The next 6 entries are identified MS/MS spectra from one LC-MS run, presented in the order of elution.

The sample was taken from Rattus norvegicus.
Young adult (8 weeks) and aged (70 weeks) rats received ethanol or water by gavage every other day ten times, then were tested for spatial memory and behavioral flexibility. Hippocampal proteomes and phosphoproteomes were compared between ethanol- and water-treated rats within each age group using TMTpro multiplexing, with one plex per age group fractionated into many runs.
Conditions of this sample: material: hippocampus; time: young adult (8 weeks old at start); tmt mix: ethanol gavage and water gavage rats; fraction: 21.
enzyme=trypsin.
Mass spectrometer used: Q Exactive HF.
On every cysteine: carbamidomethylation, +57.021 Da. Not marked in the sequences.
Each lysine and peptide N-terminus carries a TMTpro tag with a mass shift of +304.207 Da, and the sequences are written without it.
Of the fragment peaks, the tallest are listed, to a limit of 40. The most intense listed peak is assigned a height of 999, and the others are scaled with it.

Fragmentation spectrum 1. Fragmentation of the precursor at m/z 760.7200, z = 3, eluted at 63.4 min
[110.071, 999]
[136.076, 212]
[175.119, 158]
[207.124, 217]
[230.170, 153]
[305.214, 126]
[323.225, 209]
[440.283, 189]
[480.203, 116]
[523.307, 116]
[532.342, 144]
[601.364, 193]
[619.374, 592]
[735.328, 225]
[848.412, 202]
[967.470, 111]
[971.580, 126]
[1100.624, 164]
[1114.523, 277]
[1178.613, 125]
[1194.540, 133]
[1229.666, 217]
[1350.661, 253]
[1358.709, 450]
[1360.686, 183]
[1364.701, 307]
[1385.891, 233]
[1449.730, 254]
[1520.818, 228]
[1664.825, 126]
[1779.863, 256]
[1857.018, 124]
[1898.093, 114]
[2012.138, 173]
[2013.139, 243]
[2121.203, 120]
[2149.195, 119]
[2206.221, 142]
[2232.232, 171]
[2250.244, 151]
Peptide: NLSPPSVSSQMITEESNR
ID confidence: very likely
Next best: none close
Elemental formula: C88[13C]7H159N25[15N]2O35S
Precursor error: -0.3 ppm
Stretches of unproven order: N1-L2, P4-S8, S9-M11, T13-N17
Peak identities: y1 at 175.119, whole tag at 305.214, b2 at 532.342, b3-H2O at 601.364, b3 at 619.374, y6 at 735.328, y7 at 848.412, y10 at 1194.540

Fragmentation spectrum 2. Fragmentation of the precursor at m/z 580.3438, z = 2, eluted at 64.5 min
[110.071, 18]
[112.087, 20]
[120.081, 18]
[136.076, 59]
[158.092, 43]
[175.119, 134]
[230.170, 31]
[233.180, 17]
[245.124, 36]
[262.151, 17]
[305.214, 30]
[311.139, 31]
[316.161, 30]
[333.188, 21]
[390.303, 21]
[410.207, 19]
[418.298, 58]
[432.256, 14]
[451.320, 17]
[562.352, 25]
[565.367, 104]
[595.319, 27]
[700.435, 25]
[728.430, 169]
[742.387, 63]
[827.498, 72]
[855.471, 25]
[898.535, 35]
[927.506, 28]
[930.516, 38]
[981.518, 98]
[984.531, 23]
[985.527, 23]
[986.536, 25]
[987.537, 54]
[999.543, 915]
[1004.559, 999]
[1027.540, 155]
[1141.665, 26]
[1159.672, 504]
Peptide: LFYVASR
ID confidence: near certain
Next best: none close
Elemental formula: C49[13C]7H87N11[15N]2O13
Precursor error: +0.7 ppm
Protein's organism: Rattus norvegicus
Stretches of unproven order: none
Peak identities: Imm-R-NH3 at 112.087, Imm-F at 120.081, Imm-Y at 136.076, y1-NH3 at 158.092, y1 at 175.119, y2-NH3 at 245.124, y2 at 262.151, whole tag at 305.214, y3-NH3 at 316.161, y3 at 333.188, a1 at 390.303, FYV internal at 410.207, b1 at 418.298, y4 at 432.256, b2 at 565.367, y5 at 595.319, a3 at 700.435, b3 at 728.430, y6 at 742.387, b4 at 827.498, b5 at 898.535, precursor at 1159.672

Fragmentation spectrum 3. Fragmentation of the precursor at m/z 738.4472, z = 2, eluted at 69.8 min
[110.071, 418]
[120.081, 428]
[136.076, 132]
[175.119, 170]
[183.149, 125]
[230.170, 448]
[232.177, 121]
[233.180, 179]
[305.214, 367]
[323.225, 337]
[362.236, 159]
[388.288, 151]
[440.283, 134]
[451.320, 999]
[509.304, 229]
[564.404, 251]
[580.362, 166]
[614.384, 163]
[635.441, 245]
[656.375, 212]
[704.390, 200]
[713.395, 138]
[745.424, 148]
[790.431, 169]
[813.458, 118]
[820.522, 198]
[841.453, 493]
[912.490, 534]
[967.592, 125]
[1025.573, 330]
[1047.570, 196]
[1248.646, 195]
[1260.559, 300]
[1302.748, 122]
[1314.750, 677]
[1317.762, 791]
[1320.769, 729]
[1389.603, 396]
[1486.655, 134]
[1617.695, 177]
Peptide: GFFGQAIK
ID confidence: near certain
Next best: none close
Elemental formula: C58[13C]14H112N12[15N]4O16
Precursor error: +0.3 ppm
Protein's organism: Rattus norvegicus
Stretches of unproven order: none
Peak identities: Imm-F at 120.081, whole tag at 305.214, b1 at 362.236, y1 at 451.320, b2 at 509.304, y2 at 564.404, y3 at 635.441, b3 at 656.375, b4 at 713.395, a5 at 813.458, y5 at 820.522, b5 at 841.453, b6 at 912.490, y6 at 967.592, b7 at 1025.573

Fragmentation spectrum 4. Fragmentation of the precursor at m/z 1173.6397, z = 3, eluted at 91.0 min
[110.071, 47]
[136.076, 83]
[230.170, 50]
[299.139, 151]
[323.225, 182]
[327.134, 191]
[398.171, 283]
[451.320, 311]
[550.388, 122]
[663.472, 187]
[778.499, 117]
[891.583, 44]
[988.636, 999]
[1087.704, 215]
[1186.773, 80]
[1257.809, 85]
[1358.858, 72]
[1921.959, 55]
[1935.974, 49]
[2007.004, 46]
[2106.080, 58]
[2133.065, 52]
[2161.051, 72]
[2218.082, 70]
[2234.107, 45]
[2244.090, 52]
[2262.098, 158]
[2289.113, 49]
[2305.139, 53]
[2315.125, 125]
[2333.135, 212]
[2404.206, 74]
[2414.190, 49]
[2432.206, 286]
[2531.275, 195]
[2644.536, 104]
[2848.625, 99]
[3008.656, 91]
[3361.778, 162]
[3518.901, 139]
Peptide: YYALCGFGGVLSCGLTHTAVVPLDLVK
ID confidence: very likely
Next best: none close
Elemental formula: C149[13C]14H258N34[15N]4O43S2
Precursor error: +0.3 ppm
Protein's organism: Rattus norvegicus
Stretches of unproven order: Y1-H17
Peak identities: Imm-H at 110.071, Imm-Y at 136.076, y1 at 451.320, y2 at 550.388, y3 at 663.472, y4 at 778.499, y5 at 891.583, y6 at 988.636, y7 at 1087.704, y8 at 1186.773, y9 at 1257.809, y10 at 1358.858, a17 at 2133.065, b17 at 2161.051, a18 at 2234.107, b18-H2O at 2244.090, b18 at 2262.098, a19 at 2305.139, b19-H2O at 2315.125, b19 at 2333.135, a20 at 2404.206, b20-H2O at 2414.190, b20 at 2432.206, b21 at 2531.275, precursor at 3518.901

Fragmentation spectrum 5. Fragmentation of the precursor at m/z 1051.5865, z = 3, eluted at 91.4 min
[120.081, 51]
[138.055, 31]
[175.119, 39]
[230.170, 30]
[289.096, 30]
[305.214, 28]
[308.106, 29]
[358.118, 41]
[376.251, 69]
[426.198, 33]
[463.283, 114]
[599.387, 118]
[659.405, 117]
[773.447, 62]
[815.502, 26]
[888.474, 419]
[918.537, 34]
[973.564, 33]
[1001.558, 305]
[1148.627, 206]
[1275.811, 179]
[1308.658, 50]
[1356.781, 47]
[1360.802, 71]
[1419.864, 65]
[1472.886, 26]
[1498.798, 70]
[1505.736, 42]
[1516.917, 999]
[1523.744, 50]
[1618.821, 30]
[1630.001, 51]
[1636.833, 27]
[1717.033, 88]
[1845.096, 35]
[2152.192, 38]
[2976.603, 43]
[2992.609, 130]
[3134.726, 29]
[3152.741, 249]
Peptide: ASPVNDIFCQSLPGSPFKPLTLR
ID confidence: near certain
Next best: none close
Elemental formula: C131[13C]14H232N32[15N]4O39S
Precursor error: +0.9 ppm
Stretches of unproven order: P3-V4, G14-S15, P16-K18, P19-L22
Peak identities: Imm-F at 120.081, y1 at 175.119, CQ internal at 289.096, whole tag at 305.214, FC internal at 308.106, b1 at 376.251, PVND internal at 426.198, b2 at 463.283, y5 at 599.387, b4 at 659.405, b5 at 773.447, y12(2+) at 815.502, b6 at 888.474, PGSPFK internal at 918.537, a7 at 973.564, b7 at 1001.558, b8 at 1148.627, y8 at 1275.811, b9 at 1308.658, y10 at 1419.864, b11-H2O at 1505.736, y11 at 1516.917, b11 at 1523.744, b12-H2O at 1618.821, y12 at 1630.001, b12 at 1636.833, y13 at 1717.033, y14 at 1845.096, y16 at 2152.192, precursor at 3152.741

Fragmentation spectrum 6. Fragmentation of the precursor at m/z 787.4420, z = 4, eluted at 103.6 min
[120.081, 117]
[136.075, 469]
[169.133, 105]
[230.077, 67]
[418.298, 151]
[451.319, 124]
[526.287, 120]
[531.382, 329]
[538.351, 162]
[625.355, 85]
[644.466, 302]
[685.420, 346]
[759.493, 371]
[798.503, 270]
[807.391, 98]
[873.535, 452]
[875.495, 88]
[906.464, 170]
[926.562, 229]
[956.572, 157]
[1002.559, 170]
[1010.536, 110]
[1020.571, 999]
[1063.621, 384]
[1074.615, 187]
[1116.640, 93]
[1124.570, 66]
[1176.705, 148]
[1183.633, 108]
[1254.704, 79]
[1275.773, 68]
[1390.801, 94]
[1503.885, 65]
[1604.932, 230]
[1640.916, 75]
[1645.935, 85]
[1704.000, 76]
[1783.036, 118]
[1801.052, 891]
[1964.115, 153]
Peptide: IIIDNM[+15.9949]YYPVTLDVLHQIFSK
ID confidence: near certain
Next best: none close
Elemental formula: C135[13C]14H234N28[15N]4O39S
Precursor error: +0.2 ppm
Protein's organism: Rattus norvegicus
Stretches of unproven order: none
Peak identities: Imm-F at 120.081, Imm-Y at 136.075, DN internal at 230.077, b1 at 418.298, y1 at 451.319, PVTLD internal at 526.287, b2 at 531.382, y2 at 538.351, PVTLDV internal at 625.355, b3 at 644.466, y3 at 685.420, b4 at 759.493, y4 at 798.503, b5 at 873.535, y5 at 926.562, b6-CH4SO at 956.572, b6-H2O at 1002.559, b6 at 1020.571, y6 at 1063.621, y7 at 1176.705, b7 at 1183.633, y8 at 1275.773, y9 at 1390.801, y10 at 1503.885, y11 at 1604.932, y12 at 1704.000, y13-H2O at 1783.036, y13 at 1801.052, y14 at 1964.115